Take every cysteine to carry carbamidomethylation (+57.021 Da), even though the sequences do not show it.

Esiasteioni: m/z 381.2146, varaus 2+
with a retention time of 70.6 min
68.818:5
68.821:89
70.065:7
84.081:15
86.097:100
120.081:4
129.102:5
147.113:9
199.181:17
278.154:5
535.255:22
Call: LLGEAMK (95%)
Share of listed intensity explained: 62% | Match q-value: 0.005 | Protein: Mitochondrial prohibitin complex protein 2 (phb-2, P50093) | Position in protein: 236-242 | Taxon: Caenorhabditis elegans | Measured neutral mass: 760.415 Da | Order not fixed by the main ion series: G3-A5
Fragment assignments: 84.081 is imm(K-NH3) | 86.097 is imm(L/I) | 129.102 is y1-H2O | 147.113 is y1 | 199.181 is a2 | 278.154 is y2 | 535.255 is y5

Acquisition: The sample was taken from Caenorhabditis elegans. Sample conditions: material: whole animals, neuronal proteins labelled by TurboID; genotype: pan-neuronal pkc-1(A160E) gain of function; pan-neuronal TurboID; time: young adult; extract: streptavidin-enriched proteins, total peptides. Digested with trypsin. The measurements used Q Exactive HF as the mass spectrometer and HCD for fragmentation.